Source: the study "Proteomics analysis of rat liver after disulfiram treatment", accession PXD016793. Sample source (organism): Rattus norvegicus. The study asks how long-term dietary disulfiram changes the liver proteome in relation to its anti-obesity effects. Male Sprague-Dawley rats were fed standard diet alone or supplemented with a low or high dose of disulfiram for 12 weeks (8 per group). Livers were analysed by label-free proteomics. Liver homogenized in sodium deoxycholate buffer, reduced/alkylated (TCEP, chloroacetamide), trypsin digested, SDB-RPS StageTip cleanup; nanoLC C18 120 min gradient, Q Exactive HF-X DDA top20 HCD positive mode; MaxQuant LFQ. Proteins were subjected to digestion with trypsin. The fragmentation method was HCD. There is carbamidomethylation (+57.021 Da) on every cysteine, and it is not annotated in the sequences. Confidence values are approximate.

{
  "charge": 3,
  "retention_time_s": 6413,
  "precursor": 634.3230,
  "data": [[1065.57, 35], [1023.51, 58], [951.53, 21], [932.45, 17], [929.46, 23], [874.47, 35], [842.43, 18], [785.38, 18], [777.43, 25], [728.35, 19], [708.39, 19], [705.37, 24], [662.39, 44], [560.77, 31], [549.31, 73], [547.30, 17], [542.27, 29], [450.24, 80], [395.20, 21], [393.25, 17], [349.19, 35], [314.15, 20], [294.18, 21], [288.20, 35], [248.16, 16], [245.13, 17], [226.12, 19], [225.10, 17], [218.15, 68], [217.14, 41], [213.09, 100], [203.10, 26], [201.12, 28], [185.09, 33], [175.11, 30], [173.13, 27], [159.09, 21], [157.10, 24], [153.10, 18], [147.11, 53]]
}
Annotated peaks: 547.30 (y5), 705.37 (y7), 842.43 (y8), 929.46 (y9), 226.12 (b3-H2O), 159.09 (Imm-W)
Interpretation: AATVMLAAGWSHASPAGFR [0.90]
Calculated mass: 1899.9414 Da
Precursor error: +3.0 ppm
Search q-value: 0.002
From protein: Acyl-coenzyme A diphosphatase NUDT19 (Nudt19, Q6AYD9)
Residues: 10-28
Neutral mass: 1899.947 Da